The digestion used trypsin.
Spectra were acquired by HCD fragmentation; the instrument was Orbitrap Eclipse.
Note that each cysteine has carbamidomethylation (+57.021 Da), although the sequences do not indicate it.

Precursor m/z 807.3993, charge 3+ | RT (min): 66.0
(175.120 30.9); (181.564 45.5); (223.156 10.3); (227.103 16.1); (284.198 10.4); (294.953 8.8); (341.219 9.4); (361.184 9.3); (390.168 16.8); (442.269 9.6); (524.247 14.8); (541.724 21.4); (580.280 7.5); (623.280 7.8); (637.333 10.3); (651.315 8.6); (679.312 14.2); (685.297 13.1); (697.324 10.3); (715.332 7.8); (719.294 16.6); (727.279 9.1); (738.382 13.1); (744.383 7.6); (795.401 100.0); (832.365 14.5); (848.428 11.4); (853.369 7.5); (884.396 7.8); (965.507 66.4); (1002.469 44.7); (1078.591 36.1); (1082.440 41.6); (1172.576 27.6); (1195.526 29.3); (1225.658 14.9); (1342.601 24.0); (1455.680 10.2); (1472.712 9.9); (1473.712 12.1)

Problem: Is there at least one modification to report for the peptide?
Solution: Yes; acetylation on K13.

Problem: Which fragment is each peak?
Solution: 175.12 = y1, 361.18 = y3, 524.25 = y4, 637.33 = y5, 738.38 = y6, 795.40 = y7, 965.51 = y8, 1078.59 = y9, 1225.66 = y10, 623.28 = b5, 853.37 = b7, 1082.44 = b9, 541.72 = b9^2+, 1195.53 = b10, 1342.60 = b11, 1455.68 = b12, 284.20 = internal-IK(ac), 341.22 = internal-IK(ac)G, 442.27 = internal-IK(ac)GT

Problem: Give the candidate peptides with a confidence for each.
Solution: IDEHQTENDLFIK(ac)GTLYGER, high

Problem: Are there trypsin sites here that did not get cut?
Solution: None present.

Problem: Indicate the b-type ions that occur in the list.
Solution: b5, b7, b9, b10, b11 and b12.

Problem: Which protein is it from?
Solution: Vacuolar protein sorting-associated protein 33 (VPS33, P20795), residues 248 to 267.